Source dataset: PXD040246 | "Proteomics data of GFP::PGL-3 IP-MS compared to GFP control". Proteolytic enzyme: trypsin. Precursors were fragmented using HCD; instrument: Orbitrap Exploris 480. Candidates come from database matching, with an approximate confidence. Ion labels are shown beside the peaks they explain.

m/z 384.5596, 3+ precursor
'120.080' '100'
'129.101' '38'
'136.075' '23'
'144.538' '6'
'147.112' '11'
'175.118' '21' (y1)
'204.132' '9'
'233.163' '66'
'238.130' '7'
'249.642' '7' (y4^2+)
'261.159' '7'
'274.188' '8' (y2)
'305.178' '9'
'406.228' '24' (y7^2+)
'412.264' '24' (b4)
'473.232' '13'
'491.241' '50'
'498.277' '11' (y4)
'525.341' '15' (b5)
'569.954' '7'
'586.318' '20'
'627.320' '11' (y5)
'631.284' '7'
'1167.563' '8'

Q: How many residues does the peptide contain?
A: The peptide is 10 residues long.

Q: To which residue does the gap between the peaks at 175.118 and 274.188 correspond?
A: Gap of 99.070 observed, consistent with residue mass 99.068 for valine (V).

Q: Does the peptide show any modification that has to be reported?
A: No reportable modification.

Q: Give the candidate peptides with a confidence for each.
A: RAIALESHVR (99%)

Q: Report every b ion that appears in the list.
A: b4 and b5.

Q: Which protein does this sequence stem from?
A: C2H2-type domain-containing protein (CELE_Y79H2A.3, Q9U1R8), residues 794 to 803.